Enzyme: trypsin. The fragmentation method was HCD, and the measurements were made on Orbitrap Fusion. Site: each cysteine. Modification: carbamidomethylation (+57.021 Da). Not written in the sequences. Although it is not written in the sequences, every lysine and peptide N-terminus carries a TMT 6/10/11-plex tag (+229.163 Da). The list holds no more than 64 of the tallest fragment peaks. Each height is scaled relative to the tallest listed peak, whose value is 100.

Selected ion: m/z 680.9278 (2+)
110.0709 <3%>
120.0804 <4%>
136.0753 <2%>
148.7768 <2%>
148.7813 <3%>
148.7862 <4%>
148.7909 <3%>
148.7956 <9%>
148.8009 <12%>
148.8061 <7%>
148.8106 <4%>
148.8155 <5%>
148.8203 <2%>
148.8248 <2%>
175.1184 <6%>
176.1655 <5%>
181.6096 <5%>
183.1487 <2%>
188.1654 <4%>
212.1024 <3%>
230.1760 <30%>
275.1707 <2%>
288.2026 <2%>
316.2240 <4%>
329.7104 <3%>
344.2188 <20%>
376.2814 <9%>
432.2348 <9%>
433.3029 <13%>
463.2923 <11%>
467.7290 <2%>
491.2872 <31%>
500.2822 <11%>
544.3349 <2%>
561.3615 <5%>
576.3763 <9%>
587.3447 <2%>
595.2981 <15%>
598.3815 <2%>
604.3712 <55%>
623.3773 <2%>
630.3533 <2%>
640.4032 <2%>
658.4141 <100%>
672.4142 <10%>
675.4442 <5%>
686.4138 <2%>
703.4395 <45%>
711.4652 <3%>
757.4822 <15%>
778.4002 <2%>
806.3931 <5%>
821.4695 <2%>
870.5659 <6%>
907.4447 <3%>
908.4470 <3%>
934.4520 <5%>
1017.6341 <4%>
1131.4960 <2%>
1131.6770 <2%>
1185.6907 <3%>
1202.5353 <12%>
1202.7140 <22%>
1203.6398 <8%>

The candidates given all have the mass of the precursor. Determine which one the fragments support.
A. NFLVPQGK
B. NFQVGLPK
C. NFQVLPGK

A, namely NFLVPQGK. Counting the matched b and y ions gives 12 for A, 5 for B and 6 for C.

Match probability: 99%
Annotated peaks: 120.0804 Imm-F | 316.2240 a1 | 329.7104 y4²⁺ | 344.2188 b1 | 376.2814 y1 | 433.3029 y2 | 463.2923 a2 | 491.2872 b2 | 544.3349 y3-NH3 | 561.3615 y3 | 576.3763 a3 | 587.3447 b3-NH3 | 604.3712 b3 | 640.4032 y4-H2O | 658.4141 y4 | 672.4142 precursor-NH3²⁺ | 675.4442 a4 | 686.4138 b4-NH3 | 703.4395 b4 | 757.4822 y5 | 870.5659 y6 | 1017.6341 y7